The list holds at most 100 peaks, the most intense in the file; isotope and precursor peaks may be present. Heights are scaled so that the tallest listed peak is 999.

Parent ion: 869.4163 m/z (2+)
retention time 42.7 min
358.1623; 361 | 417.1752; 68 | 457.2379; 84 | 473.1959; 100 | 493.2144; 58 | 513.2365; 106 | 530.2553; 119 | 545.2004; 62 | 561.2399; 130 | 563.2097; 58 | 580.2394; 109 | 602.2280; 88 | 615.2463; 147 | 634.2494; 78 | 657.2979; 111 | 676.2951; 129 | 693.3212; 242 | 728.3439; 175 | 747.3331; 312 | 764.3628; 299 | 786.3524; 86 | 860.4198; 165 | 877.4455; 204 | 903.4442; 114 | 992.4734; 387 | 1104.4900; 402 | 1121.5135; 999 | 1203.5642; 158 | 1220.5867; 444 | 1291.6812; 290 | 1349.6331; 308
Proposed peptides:
- ISTNNYALDEVEEVAA (99%)
PTMs: none | Formula: C74H116N18O30 | Precursor mass error: +4.4 ppm | Intensity explained: 76% | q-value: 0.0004 | Neutral mass: 1736.818 Da | Termini: one end was not made by the enzyme | Residues whose order the peaks leave open: I1-N5, E13-A16
Peak labels:
* 358.1623 = internal LDE
* 417.1752 = internal STNN
* 513.2365 = b5-NH3
* 530.2553 = b5
* 676.2951 = b6-NH3
* 693.3212 = b6
* 728.3439 = y7-H2O
* 747.3331 = b7-NH3
* 764.3628 = b7
* 860.4198 = precursor-H2O²⁺
* 877.4455 = b8
* 992.4734 = b9
* 1104.4900 = b10-NH3
* 1121.5135 = b10
* 1203.5642 = b11-NH3
* 1220.5867 = b11
* 1349.6331 = b12

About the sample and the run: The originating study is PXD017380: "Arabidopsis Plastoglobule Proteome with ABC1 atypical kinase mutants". The sample analysed here came from Arabidopsis thaliana. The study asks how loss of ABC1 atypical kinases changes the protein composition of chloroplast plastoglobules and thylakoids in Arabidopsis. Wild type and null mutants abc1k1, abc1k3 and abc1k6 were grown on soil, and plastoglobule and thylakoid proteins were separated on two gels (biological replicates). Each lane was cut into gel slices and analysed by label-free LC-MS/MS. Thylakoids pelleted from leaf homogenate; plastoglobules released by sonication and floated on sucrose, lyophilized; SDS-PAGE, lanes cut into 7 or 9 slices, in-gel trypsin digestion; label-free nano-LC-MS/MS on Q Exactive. Sample details: strain: Col-0; time: 2.5 weeks growth; medium: soil, 16 hour photoperiod. Protein cleavage by trypsin. Data were collected on Q Exactive.